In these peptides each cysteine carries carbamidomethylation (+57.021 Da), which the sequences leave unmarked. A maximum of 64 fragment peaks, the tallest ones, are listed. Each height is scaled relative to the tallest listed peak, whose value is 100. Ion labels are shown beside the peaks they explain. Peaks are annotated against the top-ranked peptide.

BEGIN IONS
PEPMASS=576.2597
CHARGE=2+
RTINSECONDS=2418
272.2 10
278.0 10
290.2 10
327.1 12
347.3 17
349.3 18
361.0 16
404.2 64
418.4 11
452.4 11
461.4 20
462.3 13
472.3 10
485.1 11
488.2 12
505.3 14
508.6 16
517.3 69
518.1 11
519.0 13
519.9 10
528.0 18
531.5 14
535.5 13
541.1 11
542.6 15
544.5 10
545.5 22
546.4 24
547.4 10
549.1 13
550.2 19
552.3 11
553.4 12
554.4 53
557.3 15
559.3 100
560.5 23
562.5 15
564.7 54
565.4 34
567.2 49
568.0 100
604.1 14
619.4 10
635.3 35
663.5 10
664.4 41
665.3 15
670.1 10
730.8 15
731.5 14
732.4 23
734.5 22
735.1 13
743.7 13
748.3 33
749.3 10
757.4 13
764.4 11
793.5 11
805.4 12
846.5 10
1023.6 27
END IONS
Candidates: no peptide assigned
Measured neutral mass: 1150.505 Da

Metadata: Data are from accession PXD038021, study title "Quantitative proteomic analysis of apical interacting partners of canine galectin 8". Sample source (organism): Canis lupus familiaris. Conditions of this sample: treatment: GST-galectin 8 pull-down; extract: apical biotinylation and two-step affinity purification. Proteins were proteolysed with trypsin. Spectra were recorded on LTQ Orbitrap Elite using CID fragmentation. Fragments were measured at unit resolution, so match them within 0.5 m/z.